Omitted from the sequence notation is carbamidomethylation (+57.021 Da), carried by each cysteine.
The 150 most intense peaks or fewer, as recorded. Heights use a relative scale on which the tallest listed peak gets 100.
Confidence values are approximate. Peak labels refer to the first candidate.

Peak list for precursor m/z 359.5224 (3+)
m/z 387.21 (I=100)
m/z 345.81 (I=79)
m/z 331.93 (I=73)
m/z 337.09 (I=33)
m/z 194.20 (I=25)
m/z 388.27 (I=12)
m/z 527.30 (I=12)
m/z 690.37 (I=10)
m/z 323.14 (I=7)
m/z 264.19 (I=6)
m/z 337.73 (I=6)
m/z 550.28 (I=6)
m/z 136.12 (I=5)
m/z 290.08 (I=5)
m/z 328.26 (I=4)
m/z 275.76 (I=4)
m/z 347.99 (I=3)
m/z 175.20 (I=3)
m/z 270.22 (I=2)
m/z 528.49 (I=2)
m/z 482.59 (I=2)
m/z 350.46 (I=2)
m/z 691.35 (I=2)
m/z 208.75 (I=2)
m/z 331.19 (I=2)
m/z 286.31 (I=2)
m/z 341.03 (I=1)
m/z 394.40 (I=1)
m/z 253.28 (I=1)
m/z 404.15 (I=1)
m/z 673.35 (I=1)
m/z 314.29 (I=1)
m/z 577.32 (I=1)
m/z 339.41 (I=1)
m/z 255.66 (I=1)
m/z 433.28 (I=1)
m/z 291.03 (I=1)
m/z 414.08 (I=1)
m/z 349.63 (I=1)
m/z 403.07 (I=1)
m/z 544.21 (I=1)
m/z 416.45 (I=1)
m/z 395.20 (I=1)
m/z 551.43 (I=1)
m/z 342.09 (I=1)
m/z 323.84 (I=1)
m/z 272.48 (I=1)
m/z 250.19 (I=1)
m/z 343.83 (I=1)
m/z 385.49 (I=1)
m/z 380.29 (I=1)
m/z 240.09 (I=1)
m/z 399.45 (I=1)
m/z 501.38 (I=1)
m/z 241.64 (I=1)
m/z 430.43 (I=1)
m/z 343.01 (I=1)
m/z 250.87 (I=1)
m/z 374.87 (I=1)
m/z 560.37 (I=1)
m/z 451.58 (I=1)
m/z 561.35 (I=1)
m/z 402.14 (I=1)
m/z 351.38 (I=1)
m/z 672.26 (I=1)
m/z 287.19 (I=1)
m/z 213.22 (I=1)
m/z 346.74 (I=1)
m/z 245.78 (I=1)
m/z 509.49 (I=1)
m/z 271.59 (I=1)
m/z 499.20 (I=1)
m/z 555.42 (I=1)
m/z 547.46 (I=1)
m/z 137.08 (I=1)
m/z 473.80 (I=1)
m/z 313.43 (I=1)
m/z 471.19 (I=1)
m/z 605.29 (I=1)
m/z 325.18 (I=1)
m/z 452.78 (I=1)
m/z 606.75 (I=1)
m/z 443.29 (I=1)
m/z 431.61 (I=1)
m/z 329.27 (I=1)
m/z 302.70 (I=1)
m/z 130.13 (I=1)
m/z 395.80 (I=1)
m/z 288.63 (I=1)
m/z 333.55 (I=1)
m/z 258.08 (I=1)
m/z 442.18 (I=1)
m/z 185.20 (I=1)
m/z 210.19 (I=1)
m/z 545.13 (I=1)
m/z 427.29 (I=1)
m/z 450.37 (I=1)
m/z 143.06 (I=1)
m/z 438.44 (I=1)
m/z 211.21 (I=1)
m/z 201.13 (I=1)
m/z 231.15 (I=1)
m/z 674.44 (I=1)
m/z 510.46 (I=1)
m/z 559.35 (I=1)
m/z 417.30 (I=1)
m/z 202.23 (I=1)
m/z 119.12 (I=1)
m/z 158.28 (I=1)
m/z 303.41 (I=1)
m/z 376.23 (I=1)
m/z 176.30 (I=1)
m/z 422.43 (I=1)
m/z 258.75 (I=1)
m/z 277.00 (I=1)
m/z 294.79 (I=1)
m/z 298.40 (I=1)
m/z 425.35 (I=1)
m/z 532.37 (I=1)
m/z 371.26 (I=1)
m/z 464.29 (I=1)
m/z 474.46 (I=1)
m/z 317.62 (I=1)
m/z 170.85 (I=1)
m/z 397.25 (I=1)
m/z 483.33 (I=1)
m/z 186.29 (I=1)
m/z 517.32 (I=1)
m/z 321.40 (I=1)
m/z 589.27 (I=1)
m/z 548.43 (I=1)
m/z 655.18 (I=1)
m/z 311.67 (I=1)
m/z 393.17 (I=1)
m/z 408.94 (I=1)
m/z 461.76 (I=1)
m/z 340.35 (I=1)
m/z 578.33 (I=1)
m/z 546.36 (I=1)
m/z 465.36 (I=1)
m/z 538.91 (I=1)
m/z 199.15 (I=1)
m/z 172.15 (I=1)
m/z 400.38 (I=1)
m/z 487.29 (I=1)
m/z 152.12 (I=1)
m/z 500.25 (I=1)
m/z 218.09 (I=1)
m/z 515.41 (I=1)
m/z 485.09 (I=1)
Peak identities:
  175.20 y(1) +R
  290.08 y(2) +D
  387.21 y(3) +P
  194.20 y(3)++
  550.28 y(4) +Y
  275.76 y(4)++
  270.22 b(2) +LR
  527.30 b(4) +EQ
  264.19 b(4)++
  690.37 b(5) +Y
  345.81 b(5)++
  337.09 b(5)-H2O++ or b(5)-NH3++
  136.12 imm. Y
  388.27 y(3) 13C
  528.49 b(4) 13C
  551.43 y(4) 13C
  691.35 b(5) 13C
Proposed sequence: LREQYPDR, probability 99%
Chemical formula: C46H73N15O15 | Monoisotopic mass: 1075.5411 Da | Error: +4.0 ppm | Matched intensity: 68% | Bonds covered: 5 of 7 | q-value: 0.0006 | Order taken from the database: L1-R2, E3-Q4

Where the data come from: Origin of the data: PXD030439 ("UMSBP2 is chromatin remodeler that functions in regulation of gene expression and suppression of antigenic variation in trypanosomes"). Taxon: Trypanosoma brucei. Sample details: material: cell lysate; treatment: affinity pull-down with TbUMSBP2 bait; extract: high-salt eluate, SDS-PAGE gel band, tryptic digest. Proteins were cut into peptides with trypsin. Measured on LTQ Orbitrap (CID). Fragment tolerance: 0.5 m/z.